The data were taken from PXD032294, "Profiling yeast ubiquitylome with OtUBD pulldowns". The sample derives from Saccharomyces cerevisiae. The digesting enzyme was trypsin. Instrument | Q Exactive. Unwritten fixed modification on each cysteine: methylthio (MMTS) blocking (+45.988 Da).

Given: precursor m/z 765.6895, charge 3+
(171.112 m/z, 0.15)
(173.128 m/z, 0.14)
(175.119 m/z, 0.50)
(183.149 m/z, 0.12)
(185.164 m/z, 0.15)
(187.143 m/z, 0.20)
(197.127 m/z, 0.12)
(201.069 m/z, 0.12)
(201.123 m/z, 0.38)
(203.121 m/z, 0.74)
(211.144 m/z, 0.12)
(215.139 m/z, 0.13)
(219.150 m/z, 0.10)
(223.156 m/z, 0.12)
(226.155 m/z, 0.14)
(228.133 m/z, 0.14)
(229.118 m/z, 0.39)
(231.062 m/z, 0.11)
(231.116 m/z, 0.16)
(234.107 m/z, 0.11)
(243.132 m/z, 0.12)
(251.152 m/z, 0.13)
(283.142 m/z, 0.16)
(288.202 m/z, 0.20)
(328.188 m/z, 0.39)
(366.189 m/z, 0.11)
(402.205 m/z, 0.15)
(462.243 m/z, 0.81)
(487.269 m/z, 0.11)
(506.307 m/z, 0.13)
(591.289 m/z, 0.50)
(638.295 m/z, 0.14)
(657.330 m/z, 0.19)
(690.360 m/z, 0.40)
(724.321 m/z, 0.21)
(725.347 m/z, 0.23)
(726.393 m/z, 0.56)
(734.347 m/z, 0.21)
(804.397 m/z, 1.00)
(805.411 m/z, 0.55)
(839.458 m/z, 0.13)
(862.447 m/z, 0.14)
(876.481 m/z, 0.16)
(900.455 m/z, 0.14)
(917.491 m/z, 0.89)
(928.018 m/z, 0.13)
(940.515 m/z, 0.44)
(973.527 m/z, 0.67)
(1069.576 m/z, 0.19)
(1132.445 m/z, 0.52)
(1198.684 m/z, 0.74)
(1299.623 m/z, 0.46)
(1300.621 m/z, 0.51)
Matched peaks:
175.12 y1
231.06 b2
462.24 y3
591.29 y4
690.36 y5
804.40 y6
900.46 y7-NH3
917.49 y7
1132.45 b10
Peptide: DDQGKDQETDFVLNVEPW(kyn)R, 40%
Measured neutral mass: 2294.047 Da